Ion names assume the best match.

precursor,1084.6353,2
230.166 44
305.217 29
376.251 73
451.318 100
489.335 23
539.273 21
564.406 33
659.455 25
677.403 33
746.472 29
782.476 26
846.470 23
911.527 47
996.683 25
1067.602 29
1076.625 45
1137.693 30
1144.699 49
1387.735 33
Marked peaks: y1 451.318, y2 564.406, y4 782.476, y5 911.527, y7 1137.693, b1 376.251, b2 489.335, b5 746.472, b9 1144.699, cleaved tag 305.217
Peptide matches:
- (tmtpro)-AIGLSVADLIESMLK(tmtpro) (99%)
Modifications: a TMTpro tag on the N-terminus and a TMTpro tag on K15; Chemical formula: C85[13C]14H172N18[15N]4O28S; Calculated monoisotopic mass: 2167.2783 Da; Observed mass: 2167.256 Da; Stretches of unproven order: G3-S5, V6-D8, S12-M13

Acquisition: Organisms in this study: Homo sapiens and Bos taurus. Cleavage enzyme: trypsin. Peptides were fragmented with HCD and the spectra were recorded on Orbitrap Ascend.